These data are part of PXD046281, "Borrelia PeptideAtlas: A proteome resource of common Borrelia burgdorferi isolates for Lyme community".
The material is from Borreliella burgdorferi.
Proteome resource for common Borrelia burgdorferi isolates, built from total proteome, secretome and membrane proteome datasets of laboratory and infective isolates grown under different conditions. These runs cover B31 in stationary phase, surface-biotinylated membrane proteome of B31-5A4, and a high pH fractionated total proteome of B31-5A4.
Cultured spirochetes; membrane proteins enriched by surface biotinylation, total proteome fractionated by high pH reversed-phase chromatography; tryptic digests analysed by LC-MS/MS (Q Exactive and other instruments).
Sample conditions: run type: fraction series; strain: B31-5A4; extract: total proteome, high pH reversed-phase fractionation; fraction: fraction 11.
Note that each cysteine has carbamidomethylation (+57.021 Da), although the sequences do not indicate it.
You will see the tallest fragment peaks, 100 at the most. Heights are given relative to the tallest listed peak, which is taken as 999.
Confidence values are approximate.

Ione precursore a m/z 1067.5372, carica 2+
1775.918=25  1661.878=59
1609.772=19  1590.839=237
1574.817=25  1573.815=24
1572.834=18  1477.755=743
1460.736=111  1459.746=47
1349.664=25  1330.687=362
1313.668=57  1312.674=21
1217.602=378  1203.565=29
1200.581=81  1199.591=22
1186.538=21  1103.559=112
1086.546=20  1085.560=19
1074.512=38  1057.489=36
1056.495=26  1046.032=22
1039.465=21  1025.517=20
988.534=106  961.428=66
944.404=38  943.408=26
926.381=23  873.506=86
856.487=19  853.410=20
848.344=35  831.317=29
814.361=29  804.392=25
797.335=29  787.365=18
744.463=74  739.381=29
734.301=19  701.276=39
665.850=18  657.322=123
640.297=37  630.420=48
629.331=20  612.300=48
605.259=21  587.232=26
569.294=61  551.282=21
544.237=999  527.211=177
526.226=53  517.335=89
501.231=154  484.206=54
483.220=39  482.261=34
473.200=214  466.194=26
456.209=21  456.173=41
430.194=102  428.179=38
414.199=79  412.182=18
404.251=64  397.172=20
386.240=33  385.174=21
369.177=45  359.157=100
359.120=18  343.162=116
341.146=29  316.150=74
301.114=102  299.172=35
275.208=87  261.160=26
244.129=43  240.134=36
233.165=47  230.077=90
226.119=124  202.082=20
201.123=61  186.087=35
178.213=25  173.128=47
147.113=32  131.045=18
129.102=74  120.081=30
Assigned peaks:
ion	m/z
imm. F	120.081
y1-H2O	129.102
y1	147.113
internal ND-CO	202.082
internal ND	230.077
internal IF-CO	233.165
internal IF	261.160
y2	275.208
internal LND	343.162
internal DEN	359.120
y3-H2O	386.240
y3	404.251
y4	517.335
y5	630.420
y11(2+)	665.850
y12(2+)	739.381
y6	744.463
y7-NH3	856.487
y7	873.506
y8	988.534
y9	1103.559
y10-H2O	1199.591
y10-NH3	1200.581
y10	1217.602
y11-H2O	1312.674
y11-NH3	1313.668
y11	1330.687
y12-H2O	1459.746
y12-NH3	1460.736
y12	1477.755
y13-H2O	1572.834
y13-NH3	1573.815
y13-NH3 iso1	1574.817
y13	1590.839
y14	1661.878
Match: [+42.0106]-SLN[+0.9840]N[+0.9840]AIFLNDDENLLEKK
Confidence: very strong, 99%
Molecular formula: C93H148N22O35; Precursor error: +5.7 ppm; Order not shown by the fragments: S1-N4